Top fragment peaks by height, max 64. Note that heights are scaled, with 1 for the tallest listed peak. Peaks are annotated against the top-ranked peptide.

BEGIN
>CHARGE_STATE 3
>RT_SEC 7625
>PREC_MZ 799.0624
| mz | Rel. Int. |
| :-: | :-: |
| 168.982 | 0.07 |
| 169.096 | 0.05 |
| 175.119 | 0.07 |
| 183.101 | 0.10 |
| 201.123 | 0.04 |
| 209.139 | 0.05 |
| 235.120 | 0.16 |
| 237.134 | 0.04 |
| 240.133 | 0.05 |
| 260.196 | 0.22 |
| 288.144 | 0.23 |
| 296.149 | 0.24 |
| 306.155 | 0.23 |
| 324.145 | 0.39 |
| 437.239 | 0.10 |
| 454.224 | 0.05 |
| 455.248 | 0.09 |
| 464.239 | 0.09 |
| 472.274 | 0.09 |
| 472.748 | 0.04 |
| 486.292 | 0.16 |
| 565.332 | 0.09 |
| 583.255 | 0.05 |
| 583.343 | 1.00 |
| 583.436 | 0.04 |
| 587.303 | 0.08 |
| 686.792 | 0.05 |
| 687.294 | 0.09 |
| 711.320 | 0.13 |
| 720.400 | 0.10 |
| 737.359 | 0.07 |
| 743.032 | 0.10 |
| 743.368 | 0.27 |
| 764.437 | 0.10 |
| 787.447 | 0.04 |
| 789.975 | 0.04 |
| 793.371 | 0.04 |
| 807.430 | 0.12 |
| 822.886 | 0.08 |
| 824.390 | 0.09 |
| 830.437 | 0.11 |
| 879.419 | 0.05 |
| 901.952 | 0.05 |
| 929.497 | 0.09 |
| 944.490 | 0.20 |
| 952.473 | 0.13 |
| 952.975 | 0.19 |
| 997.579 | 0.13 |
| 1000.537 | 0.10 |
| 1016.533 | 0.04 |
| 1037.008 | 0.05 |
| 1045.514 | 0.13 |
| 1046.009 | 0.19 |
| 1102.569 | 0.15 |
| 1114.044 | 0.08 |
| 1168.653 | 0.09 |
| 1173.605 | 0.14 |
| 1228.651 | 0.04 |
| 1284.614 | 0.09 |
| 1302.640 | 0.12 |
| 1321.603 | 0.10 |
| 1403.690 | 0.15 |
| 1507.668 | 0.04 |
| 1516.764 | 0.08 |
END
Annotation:
| m/z | ion |
|---|---|
| 260.196 | y2 |
| 486.292 | y4 |
| 583.343 | y5 |
| 720.400 | y6 |
| 807.430 | y7 |
| 944.490 | y8 |
| 472.748 | y8²⁺ |
| 1102.569 | y10 |
| 1173.605 | y11 |
| 587.303 | y11²⁺ |
| 1302.640 | y12 |
| 1403.690 | y13 |
| 1516.764 | y14 |
| 901.952 | y17²⁺ |
| 952.473 | y18²⁺ |
| 1045.514 | y19²⁺ |
| 1114.044 | y20²⁺ |
| 743.032 | y20³⁺ |
| 169.096 | b2 |
| 306.155 | b3 |
| 879.419 | b8 |
| 565.332 | y5-H2O |
| 464.239 | y8-NH3²⁺ |
| 1284.614 | y12-H2O |
| 1037.008 | y19-NH3²⁺ |
| 288.144 | b3-H2O |
| 235.120 | PH internal |
| 296.149 | HW-CO internal |
| 324.145 | HW internal |
| 437.239 | PPEI internal |
| 952.975 | y18²⁺+i |
| 1046.009 | y19²⁺+i |
Possible peptides:
- APHWTSAQLTEASAHSHPPEIK (prob. 0.99)
Mods: none
Elemental formula: C106H159N31O33
Matched intensity: 68%
Bond coverage: 15 of 21
Measured neutral mass: 2394.165 Da

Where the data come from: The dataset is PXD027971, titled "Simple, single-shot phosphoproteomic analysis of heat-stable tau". The study covers Macaca mulatta and Rattus norvegicus. The study develops an antibody-free, single-shot LC-MS/MS method to profile phosphorylation across the whole heat-stable tau protein, first in young versus aged rat frontal cortex and then in rhesus macaque prefrontal cortex. Macaques of different ages, young (<18 years) and aged (>18 years), including an aged animal with known low tau phosphorylation, were analysed. Each sample was run as total lysate and after TiO2 phosphopeptide enrichment, using either DTT or TCEP reduction. Heat-stable (boiled, high salt, beta-mercaptoethanol) brain lysate; DTT or TCEP reduction, iodoacetamide alkylation, trypsin digestion, C18 desalting; total or TiO2-enriched phosphopeptides; nanoAcquity C18 140 min gradient, Q Exactive Plus, top-20 DDA HCD. Conditions of this sample: material: dorsolateral prefrontal cortex; time: 25.3 years of age; age group: aged; extract: heat-stable fraction, total lysate (unenriched). The digest was prepared with trypsin.